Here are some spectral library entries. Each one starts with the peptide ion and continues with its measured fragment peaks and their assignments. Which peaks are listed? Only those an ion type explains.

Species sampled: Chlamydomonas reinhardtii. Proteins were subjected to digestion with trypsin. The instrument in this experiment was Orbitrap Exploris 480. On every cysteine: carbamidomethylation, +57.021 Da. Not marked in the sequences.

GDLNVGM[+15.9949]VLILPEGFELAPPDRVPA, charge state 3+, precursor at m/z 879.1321
#1 183.150 <8%> "int. LP-CO"
#2 187.108 <16%> "y(2)"
#3 199.108 <4%> "int. PE-CO"
#4 211.145 <3%> "int. LP"
#5 215.140 <5%> "int. EL-CO"
#6 227.104 <7%> "int. PE"
#7 227.176 <3%> "int. LI"
#8 228.135 <4%> "int. LN"
#9 243.135 <5%> "int. EL"
#10 284.124 <11%> "int. PEG"
#11 304.133 <4%> "int. VGM[+15.9949]"
#12 376.209 <24%> "y(7)²⁺"
#13 400.185 <3%> "b(4)"
#14 403.199 <6%> "int. VGM[+15.9949]V"
#15 417.218 <3%> "int. GM[+15.9949]VL"
#16 431.194 <6%> "int. PEGF"
#17 442.279 <6%> "y(4)"
#18 466.243 <5%> "int. PPDR"
#19 499.253 <5%> "b(5)"
#20 557.309 <3%> "y(5)"
#21 560.236 <14%> "int. PEGFE"
#22 565.311 <5%> "int. PPDRV"
#23 654.360 <17%> "y(6)"
#24 673.322 <14%> "int. PEGFEL"
#25 733.403 <3%> "y(7)-H2O"
#26 751.411 <100%> "y(7)"
#27 802.378 <6%> "b(8)"
#28 822.448 <24%> "y(8)"
#29 915.464 <8%> "b(9)"
#30 935.534 <10%> "y(9)"
#31 1011.525 <4%> "b(10)-NH3"
#32 1028.553 <11%> "b(10)"
#33 1064.581 <4%> "y(10)"
#34 1124.613 <4%> "b(11)-NH3"
#35 1125.611 <4%> "b(11)-NH3 M+1"
#36 1141.633 <10%> "b(11)"
#37 1280.684 <3%> "y(24)-H2O²⁺"
#38 1494.759 <4%> "y(14)"
Chance of being right: 99%